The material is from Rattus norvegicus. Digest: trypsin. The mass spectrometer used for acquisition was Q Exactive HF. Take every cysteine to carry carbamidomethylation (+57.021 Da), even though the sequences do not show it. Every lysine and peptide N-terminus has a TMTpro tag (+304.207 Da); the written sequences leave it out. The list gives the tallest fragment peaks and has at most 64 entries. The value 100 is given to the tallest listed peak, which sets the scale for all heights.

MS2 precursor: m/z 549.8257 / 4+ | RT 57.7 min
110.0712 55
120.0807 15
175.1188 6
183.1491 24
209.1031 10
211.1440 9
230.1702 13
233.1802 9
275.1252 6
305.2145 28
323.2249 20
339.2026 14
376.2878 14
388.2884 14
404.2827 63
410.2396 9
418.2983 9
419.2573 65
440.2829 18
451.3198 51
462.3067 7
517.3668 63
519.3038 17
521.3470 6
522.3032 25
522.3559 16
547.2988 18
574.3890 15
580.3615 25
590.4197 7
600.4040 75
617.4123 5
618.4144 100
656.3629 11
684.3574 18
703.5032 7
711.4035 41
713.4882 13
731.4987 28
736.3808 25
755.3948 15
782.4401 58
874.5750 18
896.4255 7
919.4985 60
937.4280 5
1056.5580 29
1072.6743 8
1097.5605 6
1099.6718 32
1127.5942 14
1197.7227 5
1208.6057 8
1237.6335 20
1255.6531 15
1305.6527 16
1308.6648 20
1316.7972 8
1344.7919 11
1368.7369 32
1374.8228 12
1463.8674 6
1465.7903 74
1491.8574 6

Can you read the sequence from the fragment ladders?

The neutral mass calculated from the precursor m/z 549.8257 and charge 4+ is 2195.274 Da.

Stepping through the y ions from the C-terminus, beginning from water plus a proton (19.018):
y1 451.3198: +432.3020 = K(+304.21)
y2 580.3615: +129.0417 = E
y3 711.4035: +131.0420 = M
y4 782.4401: +71.0366 = A
y5 919.4985: +137.0584 = H
y6 1056.5580: +137.0595 = H
y7 1127.5942: +71.0362 = A
y8 1255.6531: +128.0589 = Q
y9 1368.7369: +113.0838 = L/I
y10 1465.7903: +97.0534 = P
Remaining mass between the last y ion and MH+: 730.49 = a gap of unknown composition

Take a proton (1.007) as the start and read the b series from the N-terminus:
b1 404.2827: +403.2754 = V with the terminal +304.21
b2 517.3668: +113.0841 = L/I
b3 618.4144: +101.0476 = T
b4 731.4987: +113.0843 = L/I

The peptide that matches is VLTLPLQAHHAMEK, with a calculated mass of 2195.275 Da. Telling L from I takes more than these masses.

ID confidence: very high, 99%
Annotated peaks: 110.0712 Imm-H, 183.1491 int LP-CO, 209.1031 int AH, 211.1440 int LP, 275.1252 int HH, 305.2145 whole tag, 339.2026 int PLQ, 376.2878 a1, 404.2827 b1, 410.2396 int PLQA, 451.3198 y1, 517.3668 b2, 547.2988 int PLQAH, 580.3615 y2, 590.4197 a3, 600.4040 b3-H2O, 618.4144 b3, 684.3574 int PLQAHH, 703.5032 a4, 711.4035 y3, 713.4882 b4-H2O, 731.4987 b4, 782.4401 y4, 919.4985 y5, 1056.5580 y6, 1127.5942 y7, 1237.6335 y8-H2O, 1255.6531 y8, 1368.7369 y9, 1465.7903 y10